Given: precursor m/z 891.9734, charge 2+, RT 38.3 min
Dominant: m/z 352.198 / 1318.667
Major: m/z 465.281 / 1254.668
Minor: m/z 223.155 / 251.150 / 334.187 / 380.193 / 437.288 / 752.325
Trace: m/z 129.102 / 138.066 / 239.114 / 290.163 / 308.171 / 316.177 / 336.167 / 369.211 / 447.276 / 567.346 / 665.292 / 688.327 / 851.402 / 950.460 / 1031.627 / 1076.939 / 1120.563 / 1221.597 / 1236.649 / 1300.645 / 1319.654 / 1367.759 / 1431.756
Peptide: LTHLPTGIVVSM(ox)QNEK (0.60) or ITHLPTGIVVSM(ox)QNEK (0.20) or ITHLPTGLVVSM(ox)QNEK (0.10) or ITHIPTGLVVSM(ox)QNEK (0.10)
Peaks accounted for (top candidate): 665.292 is y5; 752.325 is y6; 950.460 is y8; 1120.563 is y10; 1318.667 is y12; 1431.756 is y13; 352.198 is b3; 465.281 is b4; 1031.627 is b10; 129.102 is y1-H2O; 688.327 is y6-CH4SO; 1254.668 is y12-CH4SO; 1300.645 is y12-H2O; 1367.759 is y13-CH4SO; 334.187 is b3-H2O; 447.276 is b4-H2O; 437.288 is a4; 223.155 is internal-HL-CO; 239.114 is internal-TH; 251.150 is internal-HL; 369.211 is internal-LPTG; 567.346 is internal-PTGIVV

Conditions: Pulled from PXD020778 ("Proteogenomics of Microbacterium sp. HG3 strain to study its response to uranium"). The sample originates from Microbacterium sp. Experimental condition: strain: HG3. Digested with trypsin. Acquired on Q Exactive HF.